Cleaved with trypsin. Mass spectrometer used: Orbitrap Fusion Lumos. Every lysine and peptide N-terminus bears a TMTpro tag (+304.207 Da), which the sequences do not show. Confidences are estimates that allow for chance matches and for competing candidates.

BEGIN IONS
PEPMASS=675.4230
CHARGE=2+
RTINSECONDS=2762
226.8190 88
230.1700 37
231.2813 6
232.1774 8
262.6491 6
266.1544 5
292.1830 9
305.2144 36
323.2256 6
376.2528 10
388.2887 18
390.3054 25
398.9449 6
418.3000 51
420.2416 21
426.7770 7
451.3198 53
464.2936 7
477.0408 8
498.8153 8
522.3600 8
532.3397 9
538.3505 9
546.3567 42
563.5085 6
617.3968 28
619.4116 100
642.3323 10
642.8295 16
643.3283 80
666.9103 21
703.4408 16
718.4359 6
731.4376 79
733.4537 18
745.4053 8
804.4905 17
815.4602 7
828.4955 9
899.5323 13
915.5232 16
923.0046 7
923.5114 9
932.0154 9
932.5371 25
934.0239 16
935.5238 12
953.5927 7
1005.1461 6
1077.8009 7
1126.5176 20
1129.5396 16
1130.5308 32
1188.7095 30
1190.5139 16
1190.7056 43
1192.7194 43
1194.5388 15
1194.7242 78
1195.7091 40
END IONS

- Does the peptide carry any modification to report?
  No, none.

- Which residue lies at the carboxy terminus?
  Lysine (K).

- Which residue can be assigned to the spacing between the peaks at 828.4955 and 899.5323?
  The gap amounts to 71.0368; the matching residue is alanine (A) at residue mass 71.0371.

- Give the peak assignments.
  y1 +K: 451.32
y2 +A: 522.36
y3 +P: 619.41
y4 +N: 733.45
y5 +A: 804.49
y6 +Q: 932.54
b1 +L: 418.30
b2 +Q: 546.36
b3 +A: 617.40
b4 +N: 731.44
b5 +P: 828.50
b6 +A: 899.53
y6-17: 915.52
a1: 390.31
a4: 703.44
parent-17^2+: 666.91
intact tag: 305.21

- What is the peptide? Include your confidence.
  - LQANPAK - 99%

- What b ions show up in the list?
  b1, b2, b3, b4, b5 and b6.